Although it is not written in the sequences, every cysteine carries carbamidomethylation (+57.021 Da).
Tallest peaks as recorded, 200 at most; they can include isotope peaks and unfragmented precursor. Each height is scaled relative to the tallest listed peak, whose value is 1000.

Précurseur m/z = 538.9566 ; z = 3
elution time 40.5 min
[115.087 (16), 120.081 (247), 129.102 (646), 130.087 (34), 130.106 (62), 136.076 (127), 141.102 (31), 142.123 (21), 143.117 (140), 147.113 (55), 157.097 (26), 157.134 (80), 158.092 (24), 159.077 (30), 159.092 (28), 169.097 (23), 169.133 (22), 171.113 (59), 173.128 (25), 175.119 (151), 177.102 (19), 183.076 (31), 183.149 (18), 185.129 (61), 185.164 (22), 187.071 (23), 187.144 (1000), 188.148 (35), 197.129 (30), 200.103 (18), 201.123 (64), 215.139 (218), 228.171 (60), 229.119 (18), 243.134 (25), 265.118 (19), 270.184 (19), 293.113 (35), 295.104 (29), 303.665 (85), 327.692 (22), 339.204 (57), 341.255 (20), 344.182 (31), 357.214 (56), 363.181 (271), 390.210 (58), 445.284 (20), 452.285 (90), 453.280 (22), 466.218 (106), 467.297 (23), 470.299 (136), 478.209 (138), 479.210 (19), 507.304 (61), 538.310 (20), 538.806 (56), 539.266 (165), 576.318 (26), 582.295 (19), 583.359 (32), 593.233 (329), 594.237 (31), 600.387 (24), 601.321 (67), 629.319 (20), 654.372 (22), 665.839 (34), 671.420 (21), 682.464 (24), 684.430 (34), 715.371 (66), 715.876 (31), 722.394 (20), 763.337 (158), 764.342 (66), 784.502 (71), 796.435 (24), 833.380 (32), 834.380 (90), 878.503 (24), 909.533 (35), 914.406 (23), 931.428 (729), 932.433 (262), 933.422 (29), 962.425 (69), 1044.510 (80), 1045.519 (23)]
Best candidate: TLEVKIPAGIDDGMR, probability 99%
Modified residues: none
Monoisotopic mass: 1613.8447 Da
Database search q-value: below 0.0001
Order not fixed by the main ion series: T1-L2, V4-K5, G13-M14
Ions assigned: 141.102 is int. PA-28 | 143.117 is int. GI-28 | 158.092 is y1-17 | 169.097 is int. PA | 171.113 is int. GI | 175.119 is y1 | 187.144 is a2 | 188.148 is a2+i | 197.129 is b2-18 | 201.123 is int. EV-28 | 215.139 is b2 | 228.171 is int. VK | 229.119 is int. EV | 243.134 is int. LE | 339.204 is int. IPAG | 341.255 is int. VKI | 344.182 is b3 | 357.214 is int. EVK | 363.181 is y3 | 466.218 is y9^2 | 470.299 is int. LEVK | 478.209 is y4 | 479.210 is y4+i | 593.233 is y5 | 594.237 is y5+i | 684.430 is b6 | 763.337 is y7 | 764.342 is y7+i | 834.380 is y8 | 909.533 is b9 | 914.406 is y9-17 | 931.428 is y9 | 932.433 is y9+i | 1044.510 is y10 | 1045.519 is y10+i

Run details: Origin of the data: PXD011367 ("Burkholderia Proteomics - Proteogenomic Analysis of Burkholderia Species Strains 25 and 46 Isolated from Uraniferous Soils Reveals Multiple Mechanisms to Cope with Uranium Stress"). Organism of origin: Burkholderia sp. H5.7(2011). The sample: strain: SRS-46; genome: SAMN08567954; material: cells; treatment: uranyl nitrate; dose: 1000 µM uranium; time: 1 day; medium: 4 M medium with 0.04% yeast extract. enzyme=trypsin. Tandem mass spectra were obtained on Q Exactive.